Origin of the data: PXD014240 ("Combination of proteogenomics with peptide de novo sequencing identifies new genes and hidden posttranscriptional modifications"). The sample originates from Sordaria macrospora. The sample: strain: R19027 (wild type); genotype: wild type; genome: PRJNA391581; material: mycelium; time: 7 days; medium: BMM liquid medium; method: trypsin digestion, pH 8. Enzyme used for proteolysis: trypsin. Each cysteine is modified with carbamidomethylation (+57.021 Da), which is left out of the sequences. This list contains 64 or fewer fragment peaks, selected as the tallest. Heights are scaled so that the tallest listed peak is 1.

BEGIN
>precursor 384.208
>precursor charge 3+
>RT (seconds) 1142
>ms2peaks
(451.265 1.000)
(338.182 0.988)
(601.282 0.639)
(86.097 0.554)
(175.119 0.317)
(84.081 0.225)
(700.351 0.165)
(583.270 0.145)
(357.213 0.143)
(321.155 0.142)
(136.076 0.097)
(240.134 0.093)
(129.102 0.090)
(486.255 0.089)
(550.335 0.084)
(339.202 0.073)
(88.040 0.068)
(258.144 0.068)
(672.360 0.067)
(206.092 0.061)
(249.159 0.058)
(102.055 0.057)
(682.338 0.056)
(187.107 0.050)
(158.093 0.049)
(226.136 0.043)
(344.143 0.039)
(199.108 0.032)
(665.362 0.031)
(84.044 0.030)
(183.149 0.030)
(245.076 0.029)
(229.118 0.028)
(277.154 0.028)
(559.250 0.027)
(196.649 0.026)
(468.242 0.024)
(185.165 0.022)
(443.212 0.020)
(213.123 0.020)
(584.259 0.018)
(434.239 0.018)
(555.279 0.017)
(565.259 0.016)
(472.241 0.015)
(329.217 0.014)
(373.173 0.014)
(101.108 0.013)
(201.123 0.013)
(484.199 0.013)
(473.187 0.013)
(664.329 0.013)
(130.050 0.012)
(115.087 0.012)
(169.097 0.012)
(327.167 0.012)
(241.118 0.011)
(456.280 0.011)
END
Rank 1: KEVEDVIYR [0.99]
Mods: none
Elemental formula: C51H83N13O17
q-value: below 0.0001
From protein: Scavenger mRNA decapping enzyme (SMACR_07057, A0A8S8ZF18)
Protein positions: 156-164
Stretches of unproven order: K1-E2
Identified fragments: 175.12 y1, 338.18 y2, 451.27 y3, 226.14 y3++, 550.34 y4, 665.36 y5, 258.14 b2, 357.21 b3, 486.26 b4, 601.28 b5, 700.35 b6, 158.09 y1-NH3, 321.16 y2-NH3, 434.24 y3-NH3, 240.13 b2-H2O, 241.12 b2-NH3, 339.20 b3-H2O, 468.24 b4-H2O, 583.27 b5-H2O, 584.26 b5-NH3, 682.34 b6-H2O, 101.11 a1, 329.22 a3, 672.36 a6, 201.12 internal-EV-CO, 229.12 internal-EV, 245.08 internal-ED, 249.16 internal-IY-CO, 277.15 internal-IY, 344.14 internal-VED, 443.21 internal-VEDV, 473.19 internal-EVED, 84.04 imm. E-H2O, 84.08 imm. K-NH3, 86.10 imm. L/I, 88.04 imm. D, 102.06 imm. E, 136.08 imm. Y